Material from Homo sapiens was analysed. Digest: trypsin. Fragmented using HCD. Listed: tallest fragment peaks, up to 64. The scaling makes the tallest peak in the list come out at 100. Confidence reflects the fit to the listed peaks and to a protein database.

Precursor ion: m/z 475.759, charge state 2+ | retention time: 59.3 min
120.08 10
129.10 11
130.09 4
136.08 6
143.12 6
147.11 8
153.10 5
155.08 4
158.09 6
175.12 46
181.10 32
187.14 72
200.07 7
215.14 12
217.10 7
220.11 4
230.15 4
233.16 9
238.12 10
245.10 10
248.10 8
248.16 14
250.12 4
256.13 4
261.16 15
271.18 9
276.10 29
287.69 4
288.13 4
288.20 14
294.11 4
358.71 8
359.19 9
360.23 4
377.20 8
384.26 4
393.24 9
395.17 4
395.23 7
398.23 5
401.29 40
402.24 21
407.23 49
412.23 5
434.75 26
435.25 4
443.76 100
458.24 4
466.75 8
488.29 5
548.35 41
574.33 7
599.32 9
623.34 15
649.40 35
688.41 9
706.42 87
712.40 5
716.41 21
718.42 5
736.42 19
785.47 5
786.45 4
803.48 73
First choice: M[+15.9949]PGTFLLR
Assignment confidence: confident, 99%
Close rivals: none in contention
Modifications: oxidation on M1
Bonds covered: 7 of 7
Protein's organism: Homo sapiens
Order not shown by the fragments: none
Peak assignments: Imm-F = 120.08, internal-PG = 155.08, y1-NH3 = 158.09, y1 = 175.12, b2-CH4SO = 181.10, a2 = 217.10, internal-FL-CO = 233.16, b3-CH4SO = 238.12, b2 = 245.10, internal-PGT = 256.13, internal-FL = 261.16, y2-NH3 = 271.18, y2 = 288.20, y3-NH3 = 384.26, y7-H2O++ = 393.24, y3 = 401.29, y7++ = 402.24, prec-CH4SO++ = 443.76, prec-H2O++ = 466.75, y4 = 548.35, b6-CH4SO = 599.32, y5 = 649.40, y6-H2O = 688.41, y6 = 706.42, b7-CH4SO = 712.40, y7-H2O = 785.47, y7-NH3 = 786.45, y7 = 803.48